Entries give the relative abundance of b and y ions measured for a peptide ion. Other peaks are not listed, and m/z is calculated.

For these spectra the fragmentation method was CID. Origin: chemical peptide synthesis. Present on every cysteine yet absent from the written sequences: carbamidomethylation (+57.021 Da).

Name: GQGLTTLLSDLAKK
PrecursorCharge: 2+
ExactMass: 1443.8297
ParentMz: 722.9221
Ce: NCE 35
mz_values: [243.109, 275.208, 346.245, 356.193, 457.241, 459.329, 494.806, 545.329, 558.288, 574.356, 601.871, 630.382, 649.869, 661.388, 671.372, 694.411, 774.472, 784.456, 871.488, 887.556, 986.515, 988.604, 1089.651, 1099.599, 1170.636, 1202.735, 1259.757, 1298.731]
intensity_values: [9, 7, 5, 8, 7, 28, 3, 9, 4, 17, 10, 80, 2, 71, 7, 25, 78, 7, 3, 45, 16, 71, 100, 5, 8, 6, 28, 11]
ann: ["b3", "y2", "y3", "b4", "b5", "y4", "y9++", "y10++", "b6", "y5", "y11++", "y12++", "b13++", "y6", "b7", "y13++", "y7", "b8", "b9", "y8", "b10", "y9", "y10", "b11", "b12", "y11", "y12", "b13"]

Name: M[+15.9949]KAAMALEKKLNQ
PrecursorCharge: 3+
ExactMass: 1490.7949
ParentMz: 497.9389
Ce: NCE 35
mz_values: [147.076, 209.610, 261.119, 275.130, 276.138, 310.648, 315.700, 347.175, 367.190, 374.203, 380.222, 418.212, 431.712, 436.764, 472.282, 502.298, 537.802, 549.252, 559.807, 573.321, 608.840, 616.349, 620.289, 630.393, 672.887, 673.370, 733.374, 759.436, 862.416, 872.520]
intensity_values: [6, 6, 5, 1, 6, 2, 6, 5, 3, 3, 2, 3, 3, 13, 14, 2, 8, 7, 8, 24, 100, 21, 26, 38, 21, 72, 7, 15, 5, 3]
ann: ["y1", "b4++", "y2", "b5++", "b2", "b6++", "y5++", "b3", "b7++", "y3", "y6++", "b4", "b8++", "y7++", "y8++", "y4", "y9++", "b5", "b10++", "y10++", "y11++", "b11++", "b6", "y5", "y12++", "b12++", "b7", "y6", "b8", "y7"]

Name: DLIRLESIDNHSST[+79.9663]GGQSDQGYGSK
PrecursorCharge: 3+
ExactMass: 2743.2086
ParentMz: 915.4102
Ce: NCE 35
mz_values: [291.166, 454.230, 498.303, 511.251, 611.388, 632.746, 639.310, 653.841, 697.357, 719.778, 740.430, 754.337, 788.307, 827.462, 831.380, 841.369, 845.329, 859.891, 888.402, 902.842, 940.546, 952.431, 959.384, 969.427, 995.947, 1002.900, 1026.449, 1053.460, 1055.573, 1083.470, 1117.490, 1146.000, 1169.616, 1227.532, 1264.484, 1299.559, 1306.675, 1351.516, 1438.548]
intensity_values: [8, 17, 17, 17, 17, 8, 50, 33, 67, 8, 42, 25, 33, 33, 17, 42, 67, 25, 50, 17, 33, 33, 8, 8, 42, 17, 25, 33, 100, 92, 8, 8, 50, 25, 8, 8, 17, 8, 17]
ann: ["y3", "y4", "b4", "y5", "b5", "y12++", "y6", "b11++", "b12++", "y14++", "b6", "y7", "y15++", "b7", "b14++", "y8", "y16++", "b15++", "b16++", "y17++", "b8", "b17++", "y18++", "y9", "b18++", "y19++", "y10", "b19++", "b9", "y11", "b20++", "b21++", "b10", "b22++", "y12", "b24++", "b11", "y13", "y14"]

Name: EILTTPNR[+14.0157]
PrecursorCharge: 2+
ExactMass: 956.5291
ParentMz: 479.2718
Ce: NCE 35
mz_values: [189.135, 243.134, 251.143, 301.666, 303.178, 356.218, 358.208, 400.230, 414.751, 457.266, 501.278, 558.313, 602.326, 655.366, 715.410, 769.409]
intensity_values: [8, 17, 2, 6, 3, 10, 14, 100, 2, 13, 87, 7, 46, 4, 40, 5]
ann: ["y1", "b2", "y4++", "y5++", "y2", "b3", "y6++", "y3", "y7++", "b4", "y4", "b5", "y5", "b6", "y6", "b7"]

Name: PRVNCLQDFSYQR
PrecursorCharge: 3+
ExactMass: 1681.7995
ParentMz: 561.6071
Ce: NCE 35
mz_values: [175.119, 233.624, 234.140, 254.161, 277.140, 303.178, 314.155, 350.674, 353.230, 370.697, 408.188, 434.727, 466.241, 467.272, 472.217, 492.240, 528.759, 553.273, 609.290, 627.303, 665.796, 690.822, 700.341, 715.330, 740.387, 754.851, 793.381, 815.368, 868.446, 943.427, 983.473]
intensity_values: [3, 8, 3, 7, 4, 11, 11, 7, 2, 32, 4, 57, 31, 17, 13, 60, 12, 100, 24, 27, 3, 6, 44, 3, 23, 14, 18, 95, 12, 40, 8]
ann: ["y1", "y3++", "b4++", "b2", "y4++", "y2", "b5++", "y5++", "b3", "b6++", "y6++", "b7++", "y3", "b4", "y7++", "b8++", "y8++", "y4", "b10++", "b5", "y10++", "b11++", "y5", "y11++", "b6", "b12++", "y12++", "y6", "b7", "y7", "b8"]

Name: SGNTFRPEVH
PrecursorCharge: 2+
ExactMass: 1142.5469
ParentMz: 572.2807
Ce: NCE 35
mz_values: [255.145, 259.104, 360.151, 443.233, 445.212, 481.241, 494.746, 500.254, 507.220, 528.765, 637.342, 663.321, 760.374, 784.410, 885.458, 889.416, 988.485, 999.501]
intensity_values: [23, 1, 5, 5, 2, 23, 5, 19, 3, 29, 15, 27, 1, 18, 10, 63, 100, 1]
ann: ["y2", "b3", "b4", "y7++", "b8++", "y4", "b9++", "y8++", "b5", "y9++", "y5", "b6", "b7", "y6", "y7", "b8", "b9", "y8"]

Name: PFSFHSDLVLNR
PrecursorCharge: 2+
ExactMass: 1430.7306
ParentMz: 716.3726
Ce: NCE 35
mz_values: [245.128, 289.162, 332.160, 402.246, 409.677, 466.219, 477.262, 479.229, 501.314, 515.753, 550.796, 572.295, 594.312, 614.398, 616.288, 629.317, 667.846, 703.320, 729.425, 816.457, 818.347, 931.431, 953.516, 1030.499, 1100.585, 1143.583, 1187.617, 1257.626, 1334.685]
intensity_values: [14, 6, 17, 23, 2, 2, 21, 8, 21, 3, 10, 2, 88, 48, 47, 3, 49, 7, 28, 100, 29, 15, 89, 25, 28, 10, 33, 9, 3]
ann: ["b2", "y2", "b3", "y3", "b7++", "b8++", "y8++", "b4", "y4", "b9++", "y9++", "b10++", "y10++", "y5", "b5", "b11++", "y11++", "b6", "y6", "y7", "b7", "b8", "y8", "b9", "y9", "b10", "y10", "b11", "y11"]

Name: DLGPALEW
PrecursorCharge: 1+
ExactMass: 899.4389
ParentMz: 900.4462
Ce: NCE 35
mz_values: [383.193, 447.224, 454.230, 567.314, 615.314, 672.335, 696.356, 785.419]
intensity_values: [2, 2, 10, 53, 32, 53, 100, 3]
ann: ["b4", "y3", "b5", "b6", "y5", "y6", "b7", "y7"]

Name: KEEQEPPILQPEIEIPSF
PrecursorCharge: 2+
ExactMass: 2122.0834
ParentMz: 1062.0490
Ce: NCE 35
mz_values: [350.171, 387.187, 463.255, 515.246, 532.785, 592.298, 644.289, 645.340, 705.382, 709.862, 741.341, 766.404, 830.925, 834.424, 838.394, 887.467, 931.477, 935.993, 951.478, 979.509, 1064.562, 1172.620, 1192.621, 1382.757, 1418.716, 1479.809, 1531.800, 1660.843, 1773.927]
intensity_values: [26, 1, 5, 2, 2, 2, 21, 4, 2, 1, 3, 7, 15, 2, 2, 55, 62, 5, 24, 9, 2, 9, 100, 2, 4, 29, 10, 9, 88]
ann: ["y3", "b3", "y4", "b4", "b9++", "y5", "b5", "b11++", "y6", "b12++", "b6", "b13++", "b14++", "y7", "b7", "b15++", "y8", "b16++", "b8", "b17++", "b9", "y10", "b10", "y12", "b12", "y13", "b13", "b14", "b15"]